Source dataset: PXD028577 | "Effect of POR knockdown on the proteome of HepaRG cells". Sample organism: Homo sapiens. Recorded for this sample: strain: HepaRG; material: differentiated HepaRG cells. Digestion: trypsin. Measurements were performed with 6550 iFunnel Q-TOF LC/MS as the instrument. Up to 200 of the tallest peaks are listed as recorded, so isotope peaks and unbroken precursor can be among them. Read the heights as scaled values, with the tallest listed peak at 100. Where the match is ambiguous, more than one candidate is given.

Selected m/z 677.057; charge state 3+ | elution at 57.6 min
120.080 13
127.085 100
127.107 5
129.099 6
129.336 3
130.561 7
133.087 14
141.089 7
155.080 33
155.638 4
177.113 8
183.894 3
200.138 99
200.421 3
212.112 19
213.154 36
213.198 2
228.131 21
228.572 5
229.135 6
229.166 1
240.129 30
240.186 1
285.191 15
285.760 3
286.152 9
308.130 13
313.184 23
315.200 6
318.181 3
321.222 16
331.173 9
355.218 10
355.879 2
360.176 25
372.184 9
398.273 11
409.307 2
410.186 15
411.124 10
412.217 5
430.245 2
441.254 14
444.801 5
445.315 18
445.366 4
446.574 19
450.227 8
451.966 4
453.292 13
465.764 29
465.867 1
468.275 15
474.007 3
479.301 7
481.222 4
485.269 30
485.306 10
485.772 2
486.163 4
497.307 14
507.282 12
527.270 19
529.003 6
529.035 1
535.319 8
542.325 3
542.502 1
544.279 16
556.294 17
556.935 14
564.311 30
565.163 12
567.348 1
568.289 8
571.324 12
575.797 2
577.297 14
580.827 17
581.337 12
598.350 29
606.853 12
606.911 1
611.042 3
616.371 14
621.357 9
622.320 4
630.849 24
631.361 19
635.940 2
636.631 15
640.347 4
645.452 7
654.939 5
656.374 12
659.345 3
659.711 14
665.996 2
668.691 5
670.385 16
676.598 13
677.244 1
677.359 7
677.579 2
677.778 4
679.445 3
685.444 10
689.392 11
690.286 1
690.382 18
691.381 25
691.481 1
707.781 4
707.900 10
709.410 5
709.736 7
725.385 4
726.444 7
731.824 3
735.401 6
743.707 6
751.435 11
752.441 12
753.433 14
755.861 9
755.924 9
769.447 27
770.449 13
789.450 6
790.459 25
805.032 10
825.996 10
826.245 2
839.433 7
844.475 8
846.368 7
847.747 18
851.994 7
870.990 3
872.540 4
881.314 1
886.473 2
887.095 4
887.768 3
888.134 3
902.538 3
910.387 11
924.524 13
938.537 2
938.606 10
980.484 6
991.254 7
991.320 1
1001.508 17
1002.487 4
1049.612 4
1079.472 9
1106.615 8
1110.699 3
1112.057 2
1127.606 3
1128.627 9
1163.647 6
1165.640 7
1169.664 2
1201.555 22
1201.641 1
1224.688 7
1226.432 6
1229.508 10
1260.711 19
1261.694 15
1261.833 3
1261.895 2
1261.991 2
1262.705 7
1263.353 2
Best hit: NLGSLLK(+43.01)PGGFLVIMDALK - 90%
Mods: carbamylation on K7
Cleavages seen: 12 of 18
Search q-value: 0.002
Taxon: Homo sapiens
Peak labels: a2 = 200.138 | b5 = 485.269 | b11^2+ = 564.311 | b6 = 598.350 | b7 = 769.447 | y12^2+ = 630.849 | b2 = 228.131 | y12 = 1260.711 | y6 = 690.382 | b13^2+ = 670.385 | y5 = 577.297 | b7 M+1 = 770.449 | imm. F = 120.080 | int LLK(+43.01) = 398.273 | b7-H2O = 751.435 | int SLLK(+43.01) = 485.306 | b4 = 372.184 | y10 = 1106.615 | b2 M+1 = 229.135 | y11 = 1163.647 | y7 = 789.450 | y9 = 1049.612 | int GFL = 318.181 | b11 = 1127.606 | y8 = 902.538